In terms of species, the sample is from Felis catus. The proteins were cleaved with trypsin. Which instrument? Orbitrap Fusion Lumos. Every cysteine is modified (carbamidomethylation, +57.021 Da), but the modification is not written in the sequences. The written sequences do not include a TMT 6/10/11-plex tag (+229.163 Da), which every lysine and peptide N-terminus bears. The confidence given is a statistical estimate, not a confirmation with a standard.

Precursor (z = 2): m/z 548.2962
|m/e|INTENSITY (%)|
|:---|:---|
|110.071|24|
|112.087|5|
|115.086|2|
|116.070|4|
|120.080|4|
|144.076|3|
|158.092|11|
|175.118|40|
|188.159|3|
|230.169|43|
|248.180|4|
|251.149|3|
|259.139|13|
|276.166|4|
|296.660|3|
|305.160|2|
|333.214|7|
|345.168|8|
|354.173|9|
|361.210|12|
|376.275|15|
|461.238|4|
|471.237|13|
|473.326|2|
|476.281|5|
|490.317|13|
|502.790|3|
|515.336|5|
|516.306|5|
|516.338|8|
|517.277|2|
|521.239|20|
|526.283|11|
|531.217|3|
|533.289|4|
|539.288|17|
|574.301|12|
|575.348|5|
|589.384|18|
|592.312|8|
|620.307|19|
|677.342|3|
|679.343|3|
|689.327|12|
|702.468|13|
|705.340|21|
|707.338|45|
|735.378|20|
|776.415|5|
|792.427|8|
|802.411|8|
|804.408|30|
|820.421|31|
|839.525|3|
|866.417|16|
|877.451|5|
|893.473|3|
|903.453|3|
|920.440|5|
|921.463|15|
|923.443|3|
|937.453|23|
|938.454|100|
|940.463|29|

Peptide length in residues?
It contains 7 residues.

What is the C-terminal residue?
R, arginine.

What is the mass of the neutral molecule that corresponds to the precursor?
Result 1094.578 Da; calc: (m/z − 1.00728) × 2.

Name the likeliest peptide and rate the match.
1) MCVSLTR (confidence 0.99)

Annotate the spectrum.
112.087 -> Imm-R-NH3 | 158.092 -> y1-NH3 | 175.118 -> y1 | 230.169 -> whole tag | 259.139 -> y2-NH3 | 276.166 -> y2 | 333.214 -> a1 | 361.210 -> b1 | 476.281 -> y4 | 521.239 -> b2 | 539.288 -> precursor-H2O²⁺ | 575.348 -> y5 | 592.312 -> a3 | 620.307 -> b3 | 679.343 -> a4 | 689.327 -> b4-H2O | 707.338 -> b4 | 735.378 -> y6 | 792.427 -> a5 | 802.411 -> b5-H2O | 820.421 -> b5 | 893.473 -> a6 | 903.453 -> b6-H2O | 921.463 -> b6
Likely also present: SQEMVHLVNK, charge 3, m/z 548.32; its peaks: 376.275 -> y1 | 490.317 -> y2 | 574.301 -> b3 | 589.384 -> y3 | 702.468 -> y4 | 705.340 -> b4 | 804.408 -> b5 | 839.525 -> y5